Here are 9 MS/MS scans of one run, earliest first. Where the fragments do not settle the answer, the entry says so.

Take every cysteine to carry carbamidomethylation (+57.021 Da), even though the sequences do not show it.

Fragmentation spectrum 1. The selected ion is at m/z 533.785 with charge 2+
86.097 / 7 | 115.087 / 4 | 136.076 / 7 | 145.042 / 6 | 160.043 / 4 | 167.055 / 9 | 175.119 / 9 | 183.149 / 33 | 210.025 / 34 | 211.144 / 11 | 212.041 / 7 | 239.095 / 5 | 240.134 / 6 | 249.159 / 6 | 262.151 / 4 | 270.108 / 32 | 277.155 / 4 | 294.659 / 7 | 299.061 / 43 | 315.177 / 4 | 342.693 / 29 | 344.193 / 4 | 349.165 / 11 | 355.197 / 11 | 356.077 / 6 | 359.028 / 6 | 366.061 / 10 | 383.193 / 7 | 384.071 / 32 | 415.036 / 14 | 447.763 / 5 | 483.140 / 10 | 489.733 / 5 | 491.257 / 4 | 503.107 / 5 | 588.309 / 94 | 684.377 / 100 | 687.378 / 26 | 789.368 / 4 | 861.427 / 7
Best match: GDPIPQNVAR [uncertain]
Precursor neutral mass: 1065.555 Da
Fragment ions: imm L/I at 86.097; y1 at 175.119; b3 at 270.108; y6++ at 342.693; a4 at 355.197; b4 at 383.193; y8++ at 447.763; y6 at 684.377

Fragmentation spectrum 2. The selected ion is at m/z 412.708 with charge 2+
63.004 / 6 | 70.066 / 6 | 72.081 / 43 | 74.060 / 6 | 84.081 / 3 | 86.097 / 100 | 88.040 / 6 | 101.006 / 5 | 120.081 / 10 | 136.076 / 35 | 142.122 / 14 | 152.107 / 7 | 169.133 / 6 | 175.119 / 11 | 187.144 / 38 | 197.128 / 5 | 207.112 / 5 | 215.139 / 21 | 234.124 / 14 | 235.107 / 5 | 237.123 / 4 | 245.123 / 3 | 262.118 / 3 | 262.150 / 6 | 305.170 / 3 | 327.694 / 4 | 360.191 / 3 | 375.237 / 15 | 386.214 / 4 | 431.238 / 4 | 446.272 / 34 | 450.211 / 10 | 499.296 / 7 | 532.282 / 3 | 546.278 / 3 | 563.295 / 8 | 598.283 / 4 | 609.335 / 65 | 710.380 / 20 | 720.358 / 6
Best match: NFLGM(+15.99)AR [outside chance]
Precursor neutral mass: 823.401 Da
Fragment ions: imm L/I at 86.097; imm F at 120.081; y1 at 175.119; a2 at 234.124; b2 at 262.118; y4-CH4SO at 386.214; y4 at 450.211; y5-CH4SO at 499.296; y5-NH3 at 546.278; y5 at 563.295

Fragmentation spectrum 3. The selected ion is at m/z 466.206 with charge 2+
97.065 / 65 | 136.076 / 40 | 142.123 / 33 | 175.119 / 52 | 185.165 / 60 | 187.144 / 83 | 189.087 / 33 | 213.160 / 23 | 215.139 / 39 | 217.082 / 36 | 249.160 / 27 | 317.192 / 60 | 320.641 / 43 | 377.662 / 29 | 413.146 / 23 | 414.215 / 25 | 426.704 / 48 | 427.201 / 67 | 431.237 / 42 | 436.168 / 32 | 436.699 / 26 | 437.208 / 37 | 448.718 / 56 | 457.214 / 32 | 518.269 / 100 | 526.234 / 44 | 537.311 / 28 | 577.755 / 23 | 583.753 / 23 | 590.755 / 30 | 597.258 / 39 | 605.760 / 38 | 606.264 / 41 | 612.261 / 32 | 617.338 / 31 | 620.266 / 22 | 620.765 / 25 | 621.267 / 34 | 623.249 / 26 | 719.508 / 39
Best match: no peptide assigned
Precursor neutral mass: 930.397 Da

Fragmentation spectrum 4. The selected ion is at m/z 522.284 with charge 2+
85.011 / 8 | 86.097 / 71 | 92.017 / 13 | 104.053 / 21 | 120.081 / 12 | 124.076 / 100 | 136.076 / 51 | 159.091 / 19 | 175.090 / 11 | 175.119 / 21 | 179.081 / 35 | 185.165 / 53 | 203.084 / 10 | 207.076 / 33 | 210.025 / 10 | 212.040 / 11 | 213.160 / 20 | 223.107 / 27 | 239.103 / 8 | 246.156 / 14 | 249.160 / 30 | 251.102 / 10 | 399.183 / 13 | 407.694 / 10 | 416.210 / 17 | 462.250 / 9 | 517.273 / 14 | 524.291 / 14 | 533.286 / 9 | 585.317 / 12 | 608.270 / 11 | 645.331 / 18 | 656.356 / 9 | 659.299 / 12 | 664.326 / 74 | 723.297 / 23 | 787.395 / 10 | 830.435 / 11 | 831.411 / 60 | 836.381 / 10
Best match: IVWQNEVR [secure]
Modified residues: none
Backbone bonds with an ion: 4 of 7
Taxon: Synechocystis sp.
Precursor neutral mass: 1042.553 Da
Fragment ions: imm L/I at 86.097; imm W at 159.091; y1 at 175.119; a2 at 185.165; b2 at 213.160; y6-NH3++ at 407.694; y6++ at 416.210; y4 at 517.273; y5 at 645.331; y6 at 831.411

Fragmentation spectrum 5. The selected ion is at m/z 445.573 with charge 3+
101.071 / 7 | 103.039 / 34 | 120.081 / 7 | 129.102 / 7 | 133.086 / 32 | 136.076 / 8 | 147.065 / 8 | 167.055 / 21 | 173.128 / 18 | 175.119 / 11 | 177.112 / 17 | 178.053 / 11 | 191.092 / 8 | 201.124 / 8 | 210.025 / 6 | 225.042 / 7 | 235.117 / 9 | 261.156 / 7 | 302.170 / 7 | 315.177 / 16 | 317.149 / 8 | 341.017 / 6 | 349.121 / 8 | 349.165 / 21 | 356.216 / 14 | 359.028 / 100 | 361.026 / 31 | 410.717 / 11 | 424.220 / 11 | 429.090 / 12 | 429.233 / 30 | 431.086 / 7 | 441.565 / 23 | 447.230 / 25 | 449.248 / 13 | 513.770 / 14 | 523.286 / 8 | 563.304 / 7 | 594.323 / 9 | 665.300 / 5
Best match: SLVNGAAQAVYNK [probable]
Modified residues: none
Backbone bonds with an ion: 5 of 12
Taxon: Synechocystis sp.
Precursor neutral mass: 1333.697 Da
Fragment ions: imm Q at 101.071; y1-H2O at 129.102; imm Y at 136.076; a2 at 173.128; b2 at 201.124; y2 at 261.156; y3 at 424.220; y4 at 523.286; y5 at 594.323

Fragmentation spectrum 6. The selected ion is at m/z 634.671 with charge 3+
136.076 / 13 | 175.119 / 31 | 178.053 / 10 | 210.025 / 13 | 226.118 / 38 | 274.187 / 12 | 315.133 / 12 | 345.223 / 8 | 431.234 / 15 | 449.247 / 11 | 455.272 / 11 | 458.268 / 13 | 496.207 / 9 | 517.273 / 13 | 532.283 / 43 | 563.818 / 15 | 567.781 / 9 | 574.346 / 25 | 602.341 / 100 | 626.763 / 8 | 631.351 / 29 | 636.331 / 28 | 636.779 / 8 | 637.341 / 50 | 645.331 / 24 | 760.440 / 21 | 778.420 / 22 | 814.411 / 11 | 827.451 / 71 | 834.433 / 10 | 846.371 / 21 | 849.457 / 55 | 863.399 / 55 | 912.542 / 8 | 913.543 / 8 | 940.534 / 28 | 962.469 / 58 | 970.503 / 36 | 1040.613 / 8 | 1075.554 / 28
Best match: RQLGFPQIVW(+31.99)QNEVR [probable]
Modified residues: dioxidation on W10
Backbone bonds with an ion: 9 of 14
Taxon: Synechocystis sp.
Precursor neutral mass: 1900.991 Da
Fragment ions: y1 at 175.119; internal PQ at 226.118; y2 at 274.187; b4 at 455.272; y4 at 517.273; a5 at 574.346; b5 at 602.341; y5 at 645.331; b7 at 827.451; y6-NH3 at 846.371; y6 at 863.399; a8 at 912.542; a8 isotope at 913.543; b8 at 940.534; y7 at 962.469; y8 at 1075.554

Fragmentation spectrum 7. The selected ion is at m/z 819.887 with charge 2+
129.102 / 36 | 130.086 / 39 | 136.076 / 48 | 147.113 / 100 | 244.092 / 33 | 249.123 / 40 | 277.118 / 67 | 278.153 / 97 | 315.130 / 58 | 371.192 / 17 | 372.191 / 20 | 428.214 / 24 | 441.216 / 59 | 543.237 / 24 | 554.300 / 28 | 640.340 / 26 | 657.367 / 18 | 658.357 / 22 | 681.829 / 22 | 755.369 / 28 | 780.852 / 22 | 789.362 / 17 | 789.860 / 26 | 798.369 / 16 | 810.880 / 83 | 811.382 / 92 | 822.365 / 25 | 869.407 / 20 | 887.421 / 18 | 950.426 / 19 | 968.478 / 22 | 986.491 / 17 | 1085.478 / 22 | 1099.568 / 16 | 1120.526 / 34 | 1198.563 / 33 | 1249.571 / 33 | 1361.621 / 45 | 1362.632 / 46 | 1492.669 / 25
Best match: EFIEGLGTSELYMK and a sodium ion in place of a proton (+21.982 Da), position not fixed by the fragments [probable]
Taxon: Synechocystis sp.
Precursor neutral mass: 1637.759 Da
Fragment ions: y1-H2O at 129.102; y1-NH3 at 130.086; imm Y at 136.076; y1 at 147.113; a2 at 249.123; b2 at 277.118; y2 at 278.153; b3-H2O at 372.191; y3 at 441.216; y4 at 554.300; y12++ at 681.829; y13++ at 755.369; precursor-H2O++ at 810.880; precursor-NH3++ at 811.382; y8 at 950.426; b10 at 1085.478; y10 at 1120.526; b11 at 1198.563; y11 at 1249.571; b12 at 1361.621; b12 isotope at 1362.632; b13 at 1492.669

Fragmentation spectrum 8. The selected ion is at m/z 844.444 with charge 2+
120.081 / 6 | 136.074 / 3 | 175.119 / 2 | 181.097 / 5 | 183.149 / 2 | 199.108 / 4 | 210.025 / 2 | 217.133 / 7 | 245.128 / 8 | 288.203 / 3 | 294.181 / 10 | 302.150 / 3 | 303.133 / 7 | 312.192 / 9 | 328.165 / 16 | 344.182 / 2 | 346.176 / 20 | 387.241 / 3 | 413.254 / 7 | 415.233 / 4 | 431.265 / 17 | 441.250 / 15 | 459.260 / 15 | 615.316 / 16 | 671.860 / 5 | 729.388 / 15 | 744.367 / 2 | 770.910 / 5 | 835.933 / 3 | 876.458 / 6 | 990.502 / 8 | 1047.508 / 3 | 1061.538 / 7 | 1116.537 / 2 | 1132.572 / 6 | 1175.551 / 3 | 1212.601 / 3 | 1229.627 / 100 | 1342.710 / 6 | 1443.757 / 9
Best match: FPTLPAANFPNTERL [secure]
Modified residues: none
Backbone bonds with an ion: 10 of 14
Taxon: Synechocystis sp.
Precursor neutral mass: 1686.873 Da
Fragment ions: imm F at 120.081; internal PT-H2O at 181.097; internal PT at 199.108; a2 at 217.133; b2 at 245.128; y2 at 288.203; internal PTL-H2O at 294.181; internal PTL at 312.192; b3-H2O at 328.165; b3 at 346.176; a4 at 431.265; b4-H2O at 441.250; b4 at 459.260; y11++ at 615.316; y12++ at 671.860; y6 at 729.388; y14++ at 770.910; precursor-NH3++ at 835.933; y7 at 876.458; y8 at 990.502; y9 at 1061.538; y10 at 1132.572; y11-NH3 at 1212.601; y11 at 1229.627; y12 at 1342.710; y13 at 1443.757

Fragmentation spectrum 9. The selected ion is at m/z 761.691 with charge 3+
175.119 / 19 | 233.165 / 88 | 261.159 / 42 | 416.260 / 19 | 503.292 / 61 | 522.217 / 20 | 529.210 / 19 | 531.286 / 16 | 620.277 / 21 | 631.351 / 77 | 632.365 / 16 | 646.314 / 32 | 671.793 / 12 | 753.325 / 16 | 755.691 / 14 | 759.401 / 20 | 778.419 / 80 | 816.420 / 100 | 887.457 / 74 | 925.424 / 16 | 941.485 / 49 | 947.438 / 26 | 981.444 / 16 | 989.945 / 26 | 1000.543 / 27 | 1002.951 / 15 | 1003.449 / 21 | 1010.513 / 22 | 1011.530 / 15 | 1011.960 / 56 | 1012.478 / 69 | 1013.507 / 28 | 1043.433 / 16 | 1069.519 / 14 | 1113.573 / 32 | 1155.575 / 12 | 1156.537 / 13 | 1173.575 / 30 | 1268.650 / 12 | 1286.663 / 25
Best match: FLEGSELNELTAYFQSGALR + a calcium ion in place of two protons (+37.947 Da) (site open) [uncertain]
Precursor neutral mass: 2282.051 Da
Fragment ions: y1 at 175.119; a2 at 233.165; b2 at 261.159; y4 at 416.260; y5 at 503.292; y6 at 631.351; precursor-H2O+++ at 755.691; y7 at 778.419; y8 at 941.485; y17++ at 947.438; y18-H2O++ at 1002.951; y18-NH3++ at 1003.449; y18++ at 1011.960; y10 at 1113.573

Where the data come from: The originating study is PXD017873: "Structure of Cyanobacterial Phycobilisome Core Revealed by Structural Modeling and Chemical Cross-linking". This one is from Synechocystis sp. PCC 6803 substr. GT-S. The sample: treatment: BS3 chemical cross-linking. Digested with trypsin. Instrument: Q Exactive HF.